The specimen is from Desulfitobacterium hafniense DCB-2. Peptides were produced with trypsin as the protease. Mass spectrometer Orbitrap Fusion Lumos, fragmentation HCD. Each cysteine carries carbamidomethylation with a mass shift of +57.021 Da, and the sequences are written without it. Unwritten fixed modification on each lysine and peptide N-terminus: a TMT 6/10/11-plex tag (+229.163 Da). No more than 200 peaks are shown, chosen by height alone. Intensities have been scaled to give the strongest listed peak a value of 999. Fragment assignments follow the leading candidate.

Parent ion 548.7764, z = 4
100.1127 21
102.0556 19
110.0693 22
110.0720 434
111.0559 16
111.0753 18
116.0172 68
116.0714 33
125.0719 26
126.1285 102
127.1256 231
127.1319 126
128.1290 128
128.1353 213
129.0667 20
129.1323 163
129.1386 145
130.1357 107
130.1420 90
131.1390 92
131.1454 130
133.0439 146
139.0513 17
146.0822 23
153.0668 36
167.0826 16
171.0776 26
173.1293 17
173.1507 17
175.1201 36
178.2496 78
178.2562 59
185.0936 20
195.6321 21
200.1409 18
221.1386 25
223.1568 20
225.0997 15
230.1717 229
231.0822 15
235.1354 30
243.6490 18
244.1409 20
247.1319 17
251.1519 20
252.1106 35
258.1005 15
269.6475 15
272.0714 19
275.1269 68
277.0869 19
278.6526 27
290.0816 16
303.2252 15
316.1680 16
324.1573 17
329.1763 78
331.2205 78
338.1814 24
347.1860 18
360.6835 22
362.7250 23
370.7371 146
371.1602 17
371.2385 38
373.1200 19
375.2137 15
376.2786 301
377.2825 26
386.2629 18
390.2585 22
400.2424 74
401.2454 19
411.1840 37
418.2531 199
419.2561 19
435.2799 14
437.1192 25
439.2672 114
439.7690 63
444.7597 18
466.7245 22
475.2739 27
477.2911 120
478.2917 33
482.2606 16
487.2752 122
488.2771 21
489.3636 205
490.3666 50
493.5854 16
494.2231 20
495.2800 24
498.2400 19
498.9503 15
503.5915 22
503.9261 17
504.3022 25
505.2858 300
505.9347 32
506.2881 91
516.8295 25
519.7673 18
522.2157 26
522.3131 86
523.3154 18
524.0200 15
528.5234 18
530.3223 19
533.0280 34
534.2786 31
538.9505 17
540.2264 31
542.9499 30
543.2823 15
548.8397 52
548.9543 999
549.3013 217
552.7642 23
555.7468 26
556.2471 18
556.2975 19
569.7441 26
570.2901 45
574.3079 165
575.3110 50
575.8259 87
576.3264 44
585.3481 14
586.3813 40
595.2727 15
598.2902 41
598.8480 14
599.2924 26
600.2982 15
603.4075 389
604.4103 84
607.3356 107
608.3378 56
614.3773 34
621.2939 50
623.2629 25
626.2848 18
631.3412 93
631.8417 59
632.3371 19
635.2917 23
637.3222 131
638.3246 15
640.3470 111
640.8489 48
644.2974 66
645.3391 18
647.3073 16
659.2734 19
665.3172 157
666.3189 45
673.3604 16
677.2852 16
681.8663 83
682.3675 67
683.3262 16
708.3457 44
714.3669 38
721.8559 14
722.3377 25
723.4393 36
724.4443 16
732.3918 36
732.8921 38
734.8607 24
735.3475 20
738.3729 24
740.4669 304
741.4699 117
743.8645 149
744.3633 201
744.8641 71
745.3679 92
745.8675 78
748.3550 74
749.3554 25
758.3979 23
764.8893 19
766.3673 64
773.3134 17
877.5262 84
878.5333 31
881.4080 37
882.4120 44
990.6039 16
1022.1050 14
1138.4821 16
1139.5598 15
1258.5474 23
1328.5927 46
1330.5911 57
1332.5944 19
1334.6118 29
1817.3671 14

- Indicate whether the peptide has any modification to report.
  Yes. Modification entry: oxidation on M6.

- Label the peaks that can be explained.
    376.2786 y1 +K
  489.3636 y2 +L
  603.4075 y3 +N
  740.4669 y4 +H
  370.7371 y4(2+)
  877.5262 y5 +H
  439.2672 y5(2+)
  990.6039 y6 +L
  575.8259 y7(2+) +C
  640.3470 y8(2+) +E
  621.2939 y13(3+)
  331.2205 b1 +T
  418.2531 b2 +S
  505.2858 b3 +S
  665.3172 b4 +C
  766.3673 b5 +T
  586.3813 y3-NH3
  723.4393 y4-NH3
  631.3412 y8-H2O(2+)
  400.2424 b2-H2O
  487.2752 b3-H2O
  647.3073 b4-H2O
  748.3550 b5-H2O
  1138.4821 b8-CH4SO
  303.2252 a1
  390.2585 a2
  477.2911 a3
  637.3222 a4
  738.3729 a5
  223.1568 int(LH-CO)
  247.1319 int(HH-CO)
  251.1519 int(LH)
  252.1106 int(HN)
  272.0714 int(EC-H2O)
  275.1269 int(HH)
  277.0869 int(M[Oxidation]E)
  290.0816 int(EC)
  411.1840 int(CLH)
  437.1192 int(M[Oxidation]EC)
  540.2264 int(ECLH)
  102.0556 immonium E
  110.0720 immonium H
  133.0439 immonium C(cam)
  230.1717 whole tag
  126.1285 tag reporter
  127.1256 tag reporter
  127.1319 tag reporter
  128.1290 tag reporter
  128.1353 tag reporter
  129.1323 tag reporter
  129.1386 tag reporter
  130.1357 tag reporter
  130.1420 tag reporter
  131.1390 tag reporter
  131.1454 tag reporter
  111.0753 immonium H+i
  371.2385 y4(2+)+i
  377.2825 y1+i
  401.2454 b2-H2O+i
  419.2561 b2+i
  439.7690 y5(2+)+i
  478.2917 a3+i
  488.2771 b3-H2O+i
  490.3666 y2+i
  506.2881 b3+i
  576.3264 y7(2+)+i
  604.4103 y3+i
  631.8417 y8-H2O(2+)+i
  638.3246 a4+i
  640.8489 y8(2+)+i
  666.3189 b4+i
  724.4443 y4-NH3+i
  741.4699 y4+i
  749.3554 b5-H2O+i
  878.5333 y5+i

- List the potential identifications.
  TSSCTM[Oxidation]ECLHHNLK
Estimated confidence: very strong

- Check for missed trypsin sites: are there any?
  No missed cleavages.

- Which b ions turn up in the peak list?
  b1, b2, b3, b4 and b5.

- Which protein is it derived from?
  Molybdopterin oxidoreductase (Dhaf_3471, B8FQ28), residues 54 to 67.